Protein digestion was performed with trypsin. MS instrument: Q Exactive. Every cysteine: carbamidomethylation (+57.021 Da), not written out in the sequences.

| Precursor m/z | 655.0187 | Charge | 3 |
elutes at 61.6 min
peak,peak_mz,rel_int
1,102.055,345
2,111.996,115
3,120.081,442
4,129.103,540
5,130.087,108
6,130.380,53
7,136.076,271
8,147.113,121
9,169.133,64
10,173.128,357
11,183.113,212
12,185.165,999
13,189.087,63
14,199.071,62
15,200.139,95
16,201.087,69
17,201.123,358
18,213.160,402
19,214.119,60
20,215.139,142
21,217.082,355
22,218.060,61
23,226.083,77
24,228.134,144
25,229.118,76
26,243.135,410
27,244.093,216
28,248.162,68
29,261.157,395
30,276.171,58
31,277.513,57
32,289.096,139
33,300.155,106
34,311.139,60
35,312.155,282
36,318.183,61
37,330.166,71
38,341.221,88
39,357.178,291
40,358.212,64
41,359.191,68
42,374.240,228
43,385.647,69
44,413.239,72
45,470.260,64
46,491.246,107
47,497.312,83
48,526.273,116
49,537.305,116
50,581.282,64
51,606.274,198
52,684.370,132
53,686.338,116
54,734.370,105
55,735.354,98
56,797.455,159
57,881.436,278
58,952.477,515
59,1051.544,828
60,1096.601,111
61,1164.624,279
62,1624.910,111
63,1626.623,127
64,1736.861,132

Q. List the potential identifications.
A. ISELENLIVAFKDDQTK [0.99]

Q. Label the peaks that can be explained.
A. 102.06 E immonium, 120.08 F immonium, 129.10 y1-H2O, 130.09 y1-NH3, 147.11 y1, 173.13 a2, 183.11 b2-H2O, 201.12 b2, 248.16 y2, 312.16 b3-H2O, 318.18 int. VAF, 330.17 b3, 341.22 int. NLI, 357.18 int. LEN, 358.21 y3-H2O, 359.19 y3-NH3, 470.26 int. LENL, 491.25 y4, 526.27 y9++, 606.27 y5, 686.34 b6, 734.37 y6, 881.44 y7, 952.48 y8, 1051.54 y9, 1164.62 y10
Probable co-eluting peptide: IVEAVLFYLNK, charge 2, m/z 654.88; its peaks: 213.16 b2, 261.16 y2, 374.24 y3, 413.24 b4, 537.31 y4, 684.37 y5, 797.46 y6, 1096.60 y9